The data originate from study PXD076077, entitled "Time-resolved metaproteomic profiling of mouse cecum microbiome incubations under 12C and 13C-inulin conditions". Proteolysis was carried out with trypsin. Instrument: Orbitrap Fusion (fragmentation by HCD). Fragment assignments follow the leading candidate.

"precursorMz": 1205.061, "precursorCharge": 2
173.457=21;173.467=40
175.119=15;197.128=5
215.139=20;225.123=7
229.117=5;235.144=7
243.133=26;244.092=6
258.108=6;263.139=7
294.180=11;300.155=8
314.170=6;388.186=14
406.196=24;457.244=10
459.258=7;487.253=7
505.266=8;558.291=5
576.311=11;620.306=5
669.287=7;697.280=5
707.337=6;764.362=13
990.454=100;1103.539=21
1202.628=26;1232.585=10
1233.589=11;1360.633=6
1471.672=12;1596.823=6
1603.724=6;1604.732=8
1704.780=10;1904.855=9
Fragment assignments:
294.180 → y2
457.244 → y3
620.306 → y4
707.337 → y5
764.362 → y6
990.454 → y8
1103.539 → y9
1232.585 → y10
1360.633 → y11
1603.724 → y13
1704.780 → y14
1904.855 → y16
243.133 → b2
406.196 → b3
505.266 → b4
1471.672 → y12-NH3
225.123 → b2-H2O
388.186 → b3-H2O
487.253 → b4-H2O
558.291 → b5-H2O
215.139 → a2
235.144 → int. YV-CO
244.092 → int. DQ
258.108 → int. QE
263.139 → int. YV
300.155 → int. VAE
697.280 → int. PEGSYY
1233.589 → y10 iso1
1604.732 → y13 iso1
Assignment: ELYVAETDQQELPEGSYYFK (prob. 99%)
Modifications: none
Chemical formula: C110H157N23O38
Bonds covered: 14 of 19
Precursor neutral mass: 2408.107 Da